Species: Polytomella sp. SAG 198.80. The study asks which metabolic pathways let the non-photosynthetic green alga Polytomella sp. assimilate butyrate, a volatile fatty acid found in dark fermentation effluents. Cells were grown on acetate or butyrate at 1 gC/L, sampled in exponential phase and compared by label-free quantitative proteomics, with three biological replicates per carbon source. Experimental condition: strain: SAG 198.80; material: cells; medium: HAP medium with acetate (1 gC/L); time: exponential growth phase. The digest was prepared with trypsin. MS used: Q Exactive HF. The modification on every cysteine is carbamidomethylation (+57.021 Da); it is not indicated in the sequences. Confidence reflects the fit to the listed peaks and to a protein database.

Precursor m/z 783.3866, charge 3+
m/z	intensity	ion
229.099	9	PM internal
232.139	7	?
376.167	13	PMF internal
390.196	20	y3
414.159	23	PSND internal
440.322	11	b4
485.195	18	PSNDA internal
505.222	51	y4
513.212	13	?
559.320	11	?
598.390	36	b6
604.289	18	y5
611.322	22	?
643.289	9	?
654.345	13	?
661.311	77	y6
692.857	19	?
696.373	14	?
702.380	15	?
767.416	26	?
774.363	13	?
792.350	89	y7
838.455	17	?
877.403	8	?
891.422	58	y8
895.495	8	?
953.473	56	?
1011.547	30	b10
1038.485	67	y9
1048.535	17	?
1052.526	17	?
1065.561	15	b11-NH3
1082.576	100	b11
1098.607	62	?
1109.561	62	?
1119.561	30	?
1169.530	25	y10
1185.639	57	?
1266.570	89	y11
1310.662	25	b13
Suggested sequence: KVVISAPSNDAPMFVMGVN[+0.9840]NEK (prob. 0.90) / KVVISAPSNDAPMFVMGVNN[+0.9840]EK (prob. 0.10)
Modifications: deamidation on N19 | Formula: C102H166N26O33S2 | Monoisotopic mass: 2347.1552 Da | Bond coverage: 12 of 21 | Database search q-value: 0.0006 | Order not shown by the fragments: K1-I4, S5-A6, P7-D10, N20-K22